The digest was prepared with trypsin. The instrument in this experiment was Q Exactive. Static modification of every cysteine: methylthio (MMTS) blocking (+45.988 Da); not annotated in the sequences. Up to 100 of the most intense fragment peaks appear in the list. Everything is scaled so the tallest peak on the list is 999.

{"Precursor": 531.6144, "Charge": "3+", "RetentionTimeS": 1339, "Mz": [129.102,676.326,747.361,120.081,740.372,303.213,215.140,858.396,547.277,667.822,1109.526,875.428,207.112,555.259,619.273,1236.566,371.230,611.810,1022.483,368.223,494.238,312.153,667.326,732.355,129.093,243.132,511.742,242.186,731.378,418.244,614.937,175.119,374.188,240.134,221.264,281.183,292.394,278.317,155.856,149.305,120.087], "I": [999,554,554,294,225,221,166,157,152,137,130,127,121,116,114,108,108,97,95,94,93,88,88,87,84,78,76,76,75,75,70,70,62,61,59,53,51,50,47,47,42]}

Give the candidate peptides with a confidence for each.
IKELSFQAEEDRK (99%)

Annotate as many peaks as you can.
129.102: y1-H2O | 676.326: y5 | 747.361: y6 | 120.081: Imm-F | 740.372: y12++ | 303.213: y2 | 215.140: internal EL-CO | 858.396: y7-NH3 | 547.277: y4 | 667.822: y11-NH3++ | 1109.526: y9 | 875.428: y7 | 555.259: y9++ | 371.230: b3 | 611.810: y10++ | 1022.483: y8 | 667.326: y11-H2O++ | 243.132: internal EL | 511.742: y8++ | 242.186: b2 | 731.378: y12-H2O++ | 418.244: y3 | 374.188: y6++

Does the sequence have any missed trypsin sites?
Missed cleavages: 2; C-terminal to K2 and R12.

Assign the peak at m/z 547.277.
The ion observed at m/z 547.277 is y4. It represents the last 4 residues (EDRK), charge 1+.

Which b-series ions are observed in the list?
b2 and b3.

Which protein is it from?
Myosin heavy chain, muscle-like (LOC103512418, A0A3Q0IZQ4), residues 1114 to 1126.